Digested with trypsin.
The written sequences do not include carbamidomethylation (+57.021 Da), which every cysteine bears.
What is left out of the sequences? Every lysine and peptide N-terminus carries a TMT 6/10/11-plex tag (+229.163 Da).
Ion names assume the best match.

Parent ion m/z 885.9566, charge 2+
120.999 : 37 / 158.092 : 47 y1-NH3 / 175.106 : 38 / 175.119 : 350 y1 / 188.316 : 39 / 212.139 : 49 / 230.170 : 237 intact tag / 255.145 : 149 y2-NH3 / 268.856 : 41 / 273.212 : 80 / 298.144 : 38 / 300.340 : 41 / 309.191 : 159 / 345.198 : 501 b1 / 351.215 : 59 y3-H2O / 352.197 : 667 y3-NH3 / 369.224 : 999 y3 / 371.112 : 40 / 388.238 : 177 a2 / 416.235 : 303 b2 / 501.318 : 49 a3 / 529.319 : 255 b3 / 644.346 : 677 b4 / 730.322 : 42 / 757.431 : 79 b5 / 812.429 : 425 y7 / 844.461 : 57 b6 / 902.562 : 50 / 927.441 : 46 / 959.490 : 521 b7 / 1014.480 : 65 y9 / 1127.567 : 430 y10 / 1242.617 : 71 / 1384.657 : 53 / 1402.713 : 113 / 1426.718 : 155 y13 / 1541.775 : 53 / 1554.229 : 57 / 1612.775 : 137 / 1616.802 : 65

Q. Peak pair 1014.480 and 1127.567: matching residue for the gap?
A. The interval measures 113.087 and matches leucine or isoleucine (L/I), residue mass 113.084.

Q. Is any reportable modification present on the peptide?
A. No, there is none to report.

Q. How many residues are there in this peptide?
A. It has 14 residues.

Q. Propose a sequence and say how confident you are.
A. DALDLSDINSEPPR, probability 0.99

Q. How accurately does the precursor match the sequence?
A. From the calculated m/z, 885.9572, an error of -0.7 ppm follows.